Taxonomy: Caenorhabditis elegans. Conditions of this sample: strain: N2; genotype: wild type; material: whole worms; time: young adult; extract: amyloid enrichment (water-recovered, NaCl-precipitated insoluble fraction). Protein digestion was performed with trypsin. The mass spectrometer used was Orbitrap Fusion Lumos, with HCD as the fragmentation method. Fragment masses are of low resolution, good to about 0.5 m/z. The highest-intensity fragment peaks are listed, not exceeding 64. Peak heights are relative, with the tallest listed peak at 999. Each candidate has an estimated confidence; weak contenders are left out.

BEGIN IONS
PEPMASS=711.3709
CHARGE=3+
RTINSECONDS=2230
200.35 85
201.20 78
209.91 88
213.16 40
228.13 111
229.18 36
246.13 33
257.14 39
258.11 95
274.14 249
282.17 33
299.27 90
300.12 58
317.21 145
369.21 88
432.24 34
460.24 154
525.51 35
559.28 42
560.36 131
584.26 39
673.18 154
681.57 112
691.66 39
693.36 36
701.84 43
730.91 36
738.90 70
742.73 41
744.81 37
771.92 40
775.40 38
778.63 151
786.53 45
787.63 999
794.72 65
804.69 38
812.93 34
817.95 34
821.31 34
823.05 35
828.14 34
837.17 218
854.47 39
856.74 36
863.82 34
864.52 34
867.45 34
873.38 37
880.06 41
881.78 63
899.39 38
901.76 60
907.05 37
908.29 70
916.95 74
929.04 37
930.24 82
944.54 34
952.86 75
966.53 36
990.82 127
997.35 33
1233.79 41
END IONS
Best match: LC(+57.02)WVPDQNEGFLIGSIKR (confidence 0.99)
Molecular formula: C96H150N26O27S | Calculated monoisotopic mass: 2131.0884 Da | Mass error: +1.1 ppm | Matched intensity: 50% | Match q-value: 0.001 | Observed mass: 2131.091 Da | Order not fixed by the main ion series: L1-C2, N8-E9, G10-F11, G14-R18
Assignments: 787.63: y14^2; 274.14: b2; 837.17: y15^2; 460.24: b3; 778.63: y14-H2O^2 or b13-NH3^2; 560.36: y5; 990.82: y9; 681.57: y12^2; 930.24: y16^2; 738.90: y13^2; 786.53: y7; 559.28: b4; 1233.79: y11; 899.39: b7; 432.24: a3; 246.13: a2